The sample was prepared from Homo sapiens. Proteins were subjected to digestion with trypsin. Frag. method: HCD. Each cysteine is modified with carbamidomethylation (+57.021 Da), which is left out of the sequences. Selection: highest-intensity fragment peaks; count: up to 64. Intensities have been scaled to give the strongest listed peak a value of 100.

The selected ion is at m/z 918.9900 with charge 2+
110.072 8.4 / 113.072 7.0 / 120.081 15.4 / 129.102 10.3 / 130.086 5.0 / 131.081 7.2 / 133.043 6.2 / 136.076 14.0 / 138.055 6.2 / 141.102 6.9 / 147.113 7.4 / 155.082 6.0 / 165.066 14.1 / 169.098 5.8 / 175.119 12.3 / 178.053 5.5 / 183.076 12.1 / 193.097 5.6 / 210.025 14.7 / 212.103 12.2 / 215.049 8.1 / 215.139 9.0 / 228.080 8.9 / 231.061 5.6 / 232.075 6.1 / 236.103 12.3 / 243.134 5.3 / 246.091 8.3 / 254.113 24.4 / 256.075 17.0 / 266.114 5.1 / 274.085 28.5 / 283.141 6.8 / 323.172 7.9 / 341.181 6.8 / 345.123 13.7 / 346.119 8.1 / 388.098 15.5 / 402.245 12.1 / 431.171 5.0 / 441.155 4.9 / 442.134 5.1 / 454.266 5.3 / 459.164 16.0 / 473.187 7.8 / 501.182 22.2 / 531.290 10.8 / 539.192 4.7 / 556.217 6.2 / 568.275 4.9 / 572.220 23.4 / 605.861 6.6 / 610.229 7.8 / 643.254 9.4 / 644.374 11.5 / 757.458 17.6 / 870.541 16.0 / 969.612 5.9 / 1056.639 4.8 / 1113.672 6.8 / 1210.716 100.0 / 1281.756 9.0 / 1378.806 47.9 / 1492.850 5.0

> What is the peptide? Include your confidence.
[Acetyl]-ACANPAPGSVILLENLR (secure)

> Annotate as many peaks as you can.
133.043 → C(cam) immonium
141.102 → PA-CO internal
155.082 → PG internal
169.098 → PA internal
175.119 → y1
212.103 → NP internal
215.139 → LE-CO internal
232.075 → CA internal
243.134 → LE internal
246.091 → a2
256.075 → b2-H2O
274.085 → b2
283.141 → ANP internal
323.172 → PAPG internal
341.181 → PGSV internal
345.123 → b3
346.119 → CAN internal
402.245 → y3
431.171 → a4
441.155 → b4-H2O
454.266 → PGSVI internal
459.164 → b4
531.290 → y4
539.192 → b5-NH3
556.217 → b5
605.861 → y11++
610.229 → b6-NH3
644.374 → y5
757.458 → y6
870.541 → y7
969.612 → y8
1056.639 → y9
1113.672 → y10
1210.716 → y11
1281.756 → y12
1378.806 → y13
1492.850 → y14

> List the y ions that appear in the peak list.
y1, y3, y4, y5, y6, y7, y8, y9, y10, y11, y12, y13 and y14.

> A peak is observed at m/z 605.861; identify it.
You are looking at y11++ at m/z 605.861, which corresponds to the last 11 residues (PGSVILLENLR), charge 2+.

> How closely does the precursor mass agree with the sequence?
The mass error is +4.9 ppm, as the calculated m/z is 918.9855.

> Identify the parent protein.
Phosphoglycerate kinase 2 (PGK2, P07205), residues 107 to 123.